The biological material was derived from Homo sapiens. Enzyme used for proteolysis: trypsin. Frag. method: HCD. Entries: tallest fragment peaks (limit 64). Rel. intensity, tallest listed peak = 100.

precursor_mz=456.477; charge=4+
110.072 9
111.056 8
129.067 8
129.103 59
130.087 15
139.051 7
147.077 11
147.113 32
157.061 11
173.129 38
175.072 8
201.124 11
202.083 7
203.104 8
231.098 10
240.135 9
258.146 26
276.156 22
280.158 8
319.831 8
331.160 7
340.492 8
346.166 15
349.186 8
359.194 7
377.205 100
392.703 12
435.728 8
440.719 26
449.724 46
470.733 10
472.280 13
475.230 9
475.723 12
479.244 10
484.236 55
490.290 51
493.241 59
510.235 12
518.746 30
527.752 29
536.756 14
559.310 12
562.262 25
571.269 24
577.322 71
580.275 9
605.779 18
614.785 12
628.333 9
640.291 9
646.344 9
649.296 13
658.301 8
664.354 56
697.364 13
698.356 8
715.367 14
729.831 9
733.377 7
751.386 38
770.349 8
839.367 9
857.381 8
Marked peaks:
377.205 y3
577.322 y5
493.241 b10(2+)
129.103 y1-H2O
664.354 y6
484.236 b10-H2O(2+)
490.290 y4
449.724 b9(2+)
751.386 y7
173.129 int. SL-CO
147.113 y1
527.752 b11-H2O(2+)
440.719 b9-H2O(2+)
258.146 y2-H2O
571.269 b12-H2O(2+)
276.156 y2
130.087 y1-NH3
536.756 b11(2+)
697.364 b7
472.280 y4-H2O
614.785 b13-H2O(2+)
559.310 y5-H2O
392.703 b8(2+)
201.124 int. SL
147.077 int. SS-CO
157.061 int. SS-H2O
231.098 int. TE
646.344 y6-H2O
580.275 b12(2+)
110.072 Imm-H
349.186 b7(2+)
175.072 int. SS
658.301 b14-H2O(2+)
280.158 y5-H2O(2+)
203.104 int. TE-CO
359.194 y3-H2O
202.083 int. SN
733.377 y7-H2O
Candidates, best first: {"KSLGSSHSNSSSSSLTEK": "high"}
PTMs: none | Protein: Protein FAM76B (FAM76B, Q5HYJ3) | Position in protein: 147-164 | Species: Homo sapiens | Order not fixed by the main ion series: K1-H7